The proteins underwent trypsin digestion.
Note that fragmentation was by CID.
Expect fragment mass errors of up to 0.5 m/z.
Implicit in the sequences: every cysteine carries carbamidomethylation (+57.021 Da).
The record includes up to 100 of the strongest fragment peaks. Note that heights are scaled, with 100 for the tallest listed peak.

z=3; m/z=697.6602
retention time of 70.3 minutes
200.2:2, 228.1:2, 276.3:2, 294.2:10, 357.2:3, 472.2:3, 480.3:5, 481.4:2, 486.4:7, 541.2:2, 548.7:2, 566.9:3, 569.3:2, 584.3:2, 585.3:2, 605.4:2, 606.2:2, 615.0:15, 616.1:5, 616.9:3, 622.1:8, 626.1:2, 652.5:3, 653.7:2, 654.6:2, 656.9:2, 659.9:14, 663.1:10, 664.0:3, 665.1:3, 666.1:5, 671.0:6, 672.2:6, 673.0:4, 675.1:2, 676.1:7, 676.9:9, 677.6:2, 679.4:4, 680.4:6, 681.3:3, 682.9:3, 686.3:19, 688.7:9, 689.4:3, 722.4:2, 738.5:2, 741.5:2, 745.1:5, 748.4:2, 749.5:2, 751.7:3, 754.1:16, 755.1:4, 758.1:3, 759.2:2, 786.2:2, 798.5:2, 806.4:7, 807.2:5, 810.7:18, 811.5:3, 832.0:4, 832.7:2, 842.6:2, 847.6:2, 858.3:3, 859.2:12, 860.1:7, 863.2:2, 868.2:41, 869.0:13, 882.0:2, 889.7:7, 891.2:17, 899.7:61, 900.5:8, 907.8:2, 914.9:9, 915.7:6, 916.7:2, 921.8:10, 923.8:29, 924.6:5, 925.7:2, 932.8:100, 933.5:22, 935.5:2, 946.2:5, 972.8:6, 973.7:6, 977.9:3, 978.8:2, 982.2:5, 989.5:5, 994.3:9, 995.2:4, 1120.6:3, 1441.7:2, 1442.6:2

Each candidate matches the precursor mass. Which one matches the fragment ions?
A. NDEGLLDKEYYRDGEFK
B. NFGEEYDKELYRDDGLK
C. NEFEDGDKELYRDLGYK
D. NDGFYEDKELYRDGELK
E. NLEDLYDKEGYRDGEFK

Result: E, NLEDLYDKEGYRDGEFK.

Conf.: 99%
Annotation: a2 = 200.2, b2 = 228.1, y2 = 294.2, b3 = 357.2, b4 = 472.2, y4 = 480.3, y8(2+) = 486.4, b5 = 585.3, y10(2+) = 615.0, y16(3+) = 659.9, b11(2+) = 671.0, b6 = 748.4, y12(2+) = 754.1, b13(2+) = 806.4, y13(2+) = 810.7, y14-H2O(2+) = 859.2, b7 = 863.2, y14(2+) = 868.2, b15(2+) = 899.7, y15-H2O(2+) or y15-NH3(2+) = 923.8, y15(2+) = 932.8, b9 = 1120.6